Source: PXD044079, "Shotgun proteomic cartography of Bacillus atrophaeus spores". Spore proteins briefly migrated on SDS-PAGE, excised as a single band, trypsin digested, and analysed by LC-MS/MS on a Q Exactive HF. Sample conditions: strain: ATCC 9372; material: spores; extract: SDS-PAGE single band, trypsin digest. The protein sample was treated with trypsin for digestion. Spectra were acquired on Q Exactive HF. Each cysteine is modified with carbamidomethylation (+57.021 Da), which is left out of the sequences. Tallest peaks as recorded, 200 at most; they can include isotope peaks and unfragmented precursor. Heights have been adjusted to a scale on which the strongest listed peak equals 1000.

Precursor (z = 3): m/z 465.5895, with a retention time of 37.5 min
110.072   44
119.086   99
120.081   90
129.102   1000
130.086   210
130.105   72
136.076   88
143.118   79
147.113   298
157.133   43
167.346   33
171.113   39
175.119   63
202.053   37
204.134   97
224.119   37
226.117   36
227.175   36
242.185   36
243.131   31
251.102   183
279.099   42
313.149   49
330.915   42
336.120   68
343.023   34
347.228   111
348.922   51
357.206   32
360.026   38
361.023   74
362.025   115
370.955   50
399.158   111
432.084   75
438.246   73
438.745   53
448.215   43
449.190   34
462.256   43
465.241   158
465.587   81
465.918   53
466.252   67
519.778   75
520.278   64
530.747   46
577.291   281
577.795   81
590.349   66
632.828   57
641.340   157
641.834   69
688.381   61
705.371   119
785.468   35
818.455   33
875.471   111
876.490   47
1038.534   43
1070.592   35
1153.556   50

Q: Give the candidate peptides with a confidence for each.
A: LKDYGLDKDTVK
Probability correct: 0.99

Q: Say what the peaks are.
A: 129.102 y1-H2O, 147.113 y1, 577.291 b5, 130.086 y1-NH3, 641.340 y11++, 705.371 y6, 347.228 y3, 875.471 y8, 136.076 imm. Y, 465.587 precursor+++, 519.778 y9++, 438.246 y8++, 130.105 y1-H2O M+1, 336.120 internal-DYG, 466.252 precursor+++ M+2, 590.349 y5, 520.278 y9++ M+1, 632.828 y11-NH3++, 465.918 precursor+++ M+1, 438.745 y8++ M+1, 1153.556 y10, 1038.534 y9, 462.256 y4, 242.185 b2, 818.455 y7, 357.206 b3

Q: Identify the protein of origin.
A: Transporter involved in surfactin self-resistance (BATR1942_00890, A0ABM5LTE9), residues 192 to 203.

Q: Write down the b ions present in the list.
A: b2, b3 and b5.